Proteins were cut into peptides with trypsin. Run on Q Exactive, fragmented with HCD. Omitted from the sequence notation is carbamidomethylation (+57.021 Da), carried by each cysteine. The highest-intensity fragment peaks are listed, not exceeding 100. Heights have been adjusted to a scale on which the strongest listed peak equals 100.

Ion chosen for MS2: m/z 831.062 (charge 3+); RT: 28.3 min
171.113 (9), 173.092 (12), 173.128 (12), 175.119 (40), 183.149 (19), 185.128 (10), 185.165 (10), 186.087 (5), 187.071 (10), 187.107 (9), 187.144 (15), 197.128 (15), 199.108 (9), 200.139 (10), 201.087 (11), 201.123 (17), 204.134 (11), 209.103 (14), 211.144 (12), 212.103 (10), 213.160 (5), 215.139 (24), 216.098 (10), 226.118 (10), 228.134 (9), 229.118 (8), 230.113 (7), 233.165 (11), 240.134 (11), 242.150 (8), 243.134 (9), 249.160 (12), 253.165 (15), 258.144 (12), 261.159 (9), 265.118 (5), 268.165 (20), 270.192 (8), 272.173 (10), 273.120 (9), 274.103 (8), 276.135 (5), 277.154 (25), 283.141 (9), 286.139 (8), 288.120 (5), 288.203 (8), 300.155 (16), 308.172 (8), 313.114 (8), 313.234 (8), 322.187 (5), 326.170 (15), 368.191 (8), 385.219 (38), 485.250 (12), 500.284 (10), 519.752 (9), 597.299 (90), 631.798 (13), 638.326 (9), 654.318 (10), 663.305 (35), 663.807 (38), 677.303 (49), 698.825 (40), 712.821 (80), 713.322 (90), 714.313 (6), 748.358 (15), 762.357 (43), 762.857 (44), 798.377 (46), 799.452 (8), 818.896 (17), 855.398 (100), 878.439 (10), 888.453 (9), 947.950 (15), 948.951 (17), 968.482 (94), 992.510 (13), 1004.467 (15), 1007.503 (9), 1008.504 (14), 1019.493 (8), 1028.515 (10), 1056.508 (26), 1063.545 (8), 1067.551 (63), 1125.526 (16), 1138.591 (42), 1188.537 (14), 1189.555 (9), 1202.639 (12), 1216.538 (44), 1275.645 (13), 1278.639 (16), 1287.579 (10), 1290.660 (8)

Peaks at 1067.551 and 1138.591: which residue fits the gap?
Difference 71.040, in line with alanine (A) (residue mass 71.037).

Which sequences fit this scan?
LRDPN(+0.98)GPFSACHAVLGPSEYFR (prob. 0.98)

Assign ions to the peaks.
internal AV 171.113; y(1) 175.119; internal VL-CO 185.165; internal HA 209.103; internal VL 213.160; b(2)-NH3 253.165; internal LGP 268.165; b(2) 270.192; internal HAV 308.172; y(2) 322.187; b(3)-NH3 368.191; b(3) 385.219; y(3) 485.250; b(10)-H2O^2 519.752; b(5) 597.299; y(11)^2 638.326; b(6) 654.318; b(12)^2 677.303; b(13)^2 712.821; b(13)^2 M+1 713.322; b(14)^2 762.357; b(14)^2 M+1 762.857; y(6) 798.377; b(15)^2 818.896; y(7) 855.398; y(17)^2 947.950; y(8) 968.482; a(10) 1028.515; b(10) 1056.508; y(9) 1067.551; y(10) 1138.591; y(21)^2 1189.555; b(11) 1216.538; y(11) 1275.645

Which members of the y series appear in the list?
y1, y2, y3, y6, y7, y8, y9, y10, y11, y17 and y21.

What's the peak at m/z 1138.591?
It is y(10) at m/z 1138.591: the last 10 residues (AVLGPSEYFR), charge 1+.

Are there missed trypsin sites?
Total missed: 1 (after R2).